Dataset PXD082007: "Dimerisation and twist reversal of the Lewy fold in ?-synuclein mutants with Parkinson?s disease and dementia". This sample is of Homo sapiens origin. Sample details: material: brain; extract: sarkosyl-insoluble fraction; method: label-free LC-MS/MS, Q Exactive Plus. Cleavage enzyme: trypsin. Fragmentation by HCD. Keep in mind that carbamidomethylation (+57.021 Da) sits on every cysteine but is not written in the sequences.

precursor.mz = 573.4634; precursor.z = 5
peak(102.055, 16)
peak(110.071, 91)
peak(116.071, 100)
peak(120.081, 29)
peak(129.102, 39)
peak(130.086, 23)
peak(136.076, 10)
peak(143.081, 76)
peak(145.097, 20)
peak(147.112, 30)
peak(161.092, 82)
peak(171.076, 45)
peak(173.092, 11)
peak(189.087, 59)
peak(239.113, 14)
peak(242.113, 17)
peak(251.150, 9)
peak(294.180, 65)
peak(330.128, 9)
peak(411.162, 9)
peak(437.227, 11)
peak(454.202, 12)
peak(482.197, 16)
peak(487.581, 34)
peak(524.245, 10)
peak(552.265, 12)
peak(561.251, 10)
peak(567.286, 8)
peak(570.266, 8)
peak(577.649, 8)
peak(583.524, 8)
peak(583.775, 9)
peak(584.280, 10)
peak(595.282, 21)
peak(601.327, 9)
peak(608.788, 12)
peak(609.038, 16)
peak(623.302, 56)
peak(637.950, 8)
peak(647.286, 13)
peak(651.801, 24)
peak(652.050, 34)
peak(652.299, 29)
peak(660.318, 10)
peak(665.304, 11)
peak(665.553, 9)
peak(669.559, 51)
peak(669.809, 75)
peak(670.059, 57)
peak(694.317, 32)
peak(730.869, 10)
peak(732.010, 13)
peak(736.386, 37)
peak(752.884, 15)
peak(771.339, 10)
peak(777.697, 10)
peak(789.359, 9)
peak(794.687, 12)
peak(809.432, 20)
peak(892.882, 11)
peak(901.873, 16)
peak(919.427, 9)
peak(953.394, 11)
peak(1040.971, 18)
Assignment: STAGDTHLGGEDFDNRMVSHLAEEFK (highly likely)
Mods: none | Elemental formula: C121H183N35O44S | Matched intensity: 51% | Bonds covered: 12 of 25 | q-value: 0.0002 | Source protein: Heat shock-related 70 kDa protein 2 (HSPA2, P54652) | Position in protein: 224-249 | Species: Homo sapiens
Identified fragments:
peak(102.055, 16) <Imm-E>
peak(110.071, 91) <Imm-H>
peak(116.071, 100) <?>
peak(120.081, 29) <Imm-F>
peak(129.102, 39) <y1-H2O>
peak(130.086, 23) <y1-NH3>
peak(136.076, 10) <?>
peak(143.081, 76) <?>
peak(145.097, 20) <internal TA-CO>
peak(147.112, 30) <y1>
peak(161.092, 82) <a2>
peak(171.076, 45) <b2-H2O>
peak(173.092, 11) <internal TA>
peak(189.087, 59) <b2>
peak(239.113, 14) <internal TH>
peak(242.113, 17) <b3-H2O>
peak(251.150, 9) <internal HL>
peak(294.180, 65) <y2>
peak(330.128, 9) <internal AEE>
peak(411.162, 9) <internal GDTH>
peak(437.227, 11) <y7(2+)>
peak(454.202, 12) <?>
peak(482.197, 16) <?>
peak(487.581, 34) <y12(3+)>
peak(524.245, 10) <?>
peak(552.265, 12) <y4>
peak(561.251, 10) <?>
peak(567.286, 8) <?>
peak(570.266, 8) <?>
peak(577.649, 8) <?>
peak(583.524, 8) <?>
peak(583.775, 9) <?>
peak(584.280, 10) <?>
peak(595.282, 21) <?>
peak(601.327, 9) <?>
peak(608.788, 12) <?>
peak(609.038, 16) <?>
peak(623.302, 56) <y5>
peak(637.950, 8) <?>
peak(647.286, 13) <?>
peak(651.801, 24) <?>
peak(652.050, 34) <?>
peak(652.299, 29) <?>
peak(660.318, 10) <?>
peak(665.304, 11) <?>
peak(665.553, 9) <?>
peak(669.559, 51) <?>
peak(669.809, 75) <?>
peak(670.059, 57) <?>
peak(694.317, 32) <y18(3+)>
peak(730.869, 10) <y12(2+)>
peak(732.010, 13) <y19(3+)>
peak(736.386, 37) <y6>
peak(752.884, 15) <?>
peak(771.339, 10) <?>
peak(777.697, 10) <y20(3+)>
peak(789.359, 9) <?>
peak(794.687, 12) <?>
peak(809.432, 20) <?>
peak(892.882, 11) <?>
peak(901.873, 16) <?>
peak(919.427, 9) <y15(2+)>
peak(953.394, 11) <?>
peak(1040.971, 18) <y18(2+)>